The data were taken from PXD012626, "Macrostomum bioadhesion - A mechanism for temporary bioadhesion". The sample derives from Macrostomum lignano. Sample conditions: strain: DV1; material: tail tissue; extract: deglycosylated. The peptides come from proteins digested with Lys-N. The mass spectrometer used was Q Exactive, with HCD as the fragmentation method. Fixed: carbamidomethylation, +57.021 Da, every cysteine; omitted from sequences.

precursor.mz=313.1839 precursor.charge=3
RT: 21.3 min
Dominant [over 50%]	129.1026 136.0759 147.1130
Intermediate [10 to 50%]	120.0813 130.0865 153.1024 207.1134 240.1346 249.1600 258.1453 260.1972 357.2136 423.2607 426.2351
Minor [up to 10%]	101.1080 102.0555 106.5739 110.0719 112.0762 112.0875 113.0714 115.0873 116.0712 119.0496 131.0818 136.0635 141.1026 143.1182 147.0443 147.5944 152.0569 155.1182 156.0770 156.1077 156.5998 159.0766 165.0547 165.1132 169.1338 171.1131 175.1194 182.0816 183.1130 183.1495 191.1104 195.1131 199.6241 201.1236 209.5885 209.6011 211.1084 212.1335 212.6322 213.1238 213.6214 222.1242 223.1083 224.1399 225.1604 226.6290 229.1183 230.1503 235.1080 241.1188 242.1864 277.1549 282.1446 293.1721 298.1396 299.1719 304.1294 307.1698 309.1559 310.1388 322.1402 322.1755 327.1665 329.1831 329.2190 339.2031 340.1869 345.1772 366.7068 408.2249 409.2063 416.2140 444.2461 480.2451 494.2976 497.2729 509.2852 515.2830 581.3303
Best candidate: KEVSAYIK
Confidence: 99%
Chemical formula: C43H72N10O13; Theoretical neutral mass: 936.5280 Da; Error: +2.0 ppm; Matched intensity: 75%; Cleavages seen: 6 of 7; Observed mass: 936.530 Da
Peak identities:
ion	m/z
y1+	147.1130
y2+	260.1972
y3+	423.2607
y3++	212.1335
y4+	494.2976
y5+	581.3303
b2+	258.1453
b3+	357.2136
b4+	444.2461
b5+	515.2830
y1-H2O+	129.1026
y1-NH3+	130.0865
y2-H2O+	242.1864
b2-H2O+	240.1346
b2-NH3+	241.1188
b3-H2O+	339.2031
b3-NH3+	340.1869
b4-H2O+	426.2351
b4-H2O++	213.6214
b5-H2O+	497.2729
a1+	101.1080
a2+	230.1503
a3+	329.2190
SA-CO internal	131.0818
SA internal	159.0766
EV-CO internal	201.1236
AY-CO internal	207.1134
EV-H2O internal	211.1084
EV internal	229.1183
AY internal	235.1080
YI-CO internal	249.1600
YI internal	277.1549
SAY-H2O internal	304.1294
SAY internal	322.1402
immonium E	102.0555
immonium Y	136.0759